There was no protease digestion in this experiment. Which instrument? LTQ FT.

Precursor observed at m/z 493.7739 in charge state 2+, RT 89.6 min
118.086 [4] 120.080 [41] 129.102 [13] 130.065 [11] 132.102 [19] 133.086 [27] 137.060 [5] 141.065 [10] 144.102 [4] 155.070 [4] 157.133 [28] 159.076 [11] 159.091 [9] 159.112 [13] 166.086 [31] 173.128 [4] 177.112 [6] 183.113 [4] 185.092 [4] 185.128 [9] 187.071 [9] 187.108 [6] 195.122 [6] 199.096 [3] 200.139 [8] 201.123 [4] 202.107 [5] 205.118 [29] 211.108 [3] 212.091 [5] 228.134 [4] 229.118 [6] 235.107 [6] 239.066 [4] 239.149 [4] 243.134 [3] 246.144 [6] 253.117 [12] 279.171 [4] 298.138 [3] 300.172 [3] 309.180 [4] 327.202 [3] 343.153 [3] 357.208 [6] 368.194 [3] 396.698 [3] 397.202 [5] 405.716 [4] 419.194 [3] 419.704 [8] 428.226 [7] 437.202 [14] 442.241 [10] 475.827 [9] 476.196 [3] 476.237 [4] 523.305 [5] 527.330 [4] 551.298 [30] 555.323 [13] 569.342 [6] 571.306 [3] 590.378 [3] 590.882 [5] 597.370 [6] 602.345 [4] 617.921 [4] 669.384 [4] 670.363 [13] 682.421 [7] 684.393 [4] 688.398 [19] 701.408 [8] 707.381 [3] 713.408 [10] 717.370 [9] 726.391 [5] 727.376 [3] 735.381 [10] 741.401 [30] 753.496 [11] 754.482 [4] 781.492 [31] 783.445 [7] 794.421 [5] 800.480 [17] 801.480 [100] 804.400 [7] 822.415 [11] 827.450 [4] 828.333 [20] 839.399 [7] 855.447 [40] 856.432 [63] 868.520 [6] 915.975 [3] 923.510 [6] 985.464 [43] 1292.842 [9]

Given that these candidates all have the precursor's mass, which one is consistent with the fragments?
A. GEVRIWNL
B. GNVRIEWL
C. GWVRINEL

A, sequence GEVRIWNL. Matching b and y ions: 10 for A, 3 for B and 4 for C.

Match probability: 99%
Matched peaks:
132.102 → y1
246.144 → y2
701.408 → y5
800.480 → y6
187.071 → b2
442.241 → b4
555.323 → b5
741.401 → b6
855.447 → b7
428.226 → b7^2+
228.134 → y2-H2O
229.118 → y2-NH3
783.445 → y6-NH3
159.076 → a2
527.330 → a5
713.408 → a6
827.450 → a7
159.091 → imm. W
Apparently also in the isolation window: ALLDRIVSV [z=2] - y1 118.086, b2 185.128, y2 205.118, b5 569.342, b6 682.421, y6 688.398, b7 781.492, y7 801.480, b8 868.520